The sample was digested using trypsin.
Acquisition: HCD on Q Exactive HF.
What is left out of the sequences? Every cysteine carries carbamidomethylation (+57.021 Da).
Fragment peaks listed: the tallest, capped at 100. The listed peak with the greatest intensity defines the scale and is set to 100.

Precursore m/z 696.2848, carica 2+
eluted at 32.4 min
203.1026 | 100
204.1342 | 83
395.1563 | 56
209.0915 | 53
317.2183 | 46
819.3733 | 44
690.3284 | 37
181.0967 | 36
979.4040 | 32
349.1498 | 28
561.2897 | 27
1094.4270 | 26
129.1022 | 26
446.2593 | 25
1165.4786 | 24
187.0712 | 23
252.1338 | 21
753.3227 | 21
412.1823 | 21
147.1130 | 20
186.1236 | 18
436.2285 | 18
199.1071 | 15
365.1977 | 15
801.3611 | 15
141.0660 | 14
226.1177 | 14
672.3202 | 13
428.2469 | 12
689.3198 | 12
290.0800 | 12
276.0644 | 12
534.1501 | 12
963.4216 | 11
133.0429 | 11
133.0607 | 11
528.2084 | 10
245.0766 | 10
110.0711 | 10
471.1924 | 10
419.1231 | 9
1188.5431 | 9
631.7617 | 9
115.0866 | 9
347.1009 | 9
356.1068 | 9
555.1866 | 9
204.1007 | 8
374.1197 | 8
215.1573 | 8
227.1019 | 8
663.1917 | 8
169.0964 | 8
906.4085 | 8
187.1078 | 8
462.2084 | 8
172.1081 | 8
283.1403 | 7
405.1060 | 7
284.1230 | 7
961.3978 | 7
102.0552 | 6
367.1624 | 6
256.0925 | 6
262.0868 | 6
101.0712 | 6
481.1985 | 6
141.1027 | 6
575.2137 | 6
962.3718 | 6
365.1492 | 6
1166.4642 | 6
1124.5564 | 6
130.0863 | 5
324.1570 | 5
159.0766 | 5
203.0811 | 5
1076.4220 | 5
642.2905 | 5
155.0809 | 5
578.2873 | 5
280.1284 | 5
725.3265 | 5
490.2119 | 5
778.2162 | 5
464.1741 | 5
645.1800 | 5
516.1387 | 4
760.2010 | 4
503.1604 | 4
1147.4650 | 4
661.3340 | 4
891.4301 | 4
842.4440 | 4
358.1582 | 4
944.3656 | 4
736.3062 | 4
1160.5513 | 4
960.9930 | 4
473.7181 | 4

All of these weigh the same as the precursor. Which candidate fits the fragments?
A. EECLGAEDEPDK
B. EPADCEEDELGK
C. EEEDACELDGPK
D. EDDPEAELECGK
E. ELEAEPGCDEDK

Pick B, EPADCEEDELGK. The b and y ion matches total 3 for A, 13 for B, 3 for C, 4 for D and 3 for E.

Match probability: 99%
Explained peaks:
102.0552,a1
129.1022,y1-H2O
130.0863,y1-NH3
133.0429,immonium C(cam)
141.1027,internal-PA-CO
147.1130,y1
159.0766,internal-AD-CO
169.0964,internal-PA
186.1236,y2-H2O
187.0712,internal-AD
187.1078,y2-NH3
199.1071,a2
204.1342,y2
209.0915,b2-H2O
227.1019,b2
245.0766,internal-ED
262.0868,internal-CE-CO
276.0644,internal-DC
280.1284,b3-H2O
284.1230,internal-PAD
290.0800,internal-CE
317.2183,y3
347.1009,internal-ADC
356.1068,internal-EED-H2O
358.1582,internal-DEL
374.1197,internal-EED
395.1563,b4-H2O
405.1060,internal-DCE
419.1231,internal-CEE
428.2469,y4-H2O
446.2593,y4
481.1985,y8-H2O++
490.2119,y8++
503.1604,internal-EEDE
534.1501,internal-DCEE
555.1866,b5-H2O
561.2897,y5
631.7617,y11++
672.3202,y6-H2O
690.3284,y6
801.3611,y7-H2O
819.3733,y7
961.3978,y8-H2O
962.3718,y8-NH3
979.4040,y8
1076.4220,y9-H2O
1094.4270,y9
1147.4650,y10-H2O
1165.4786,y10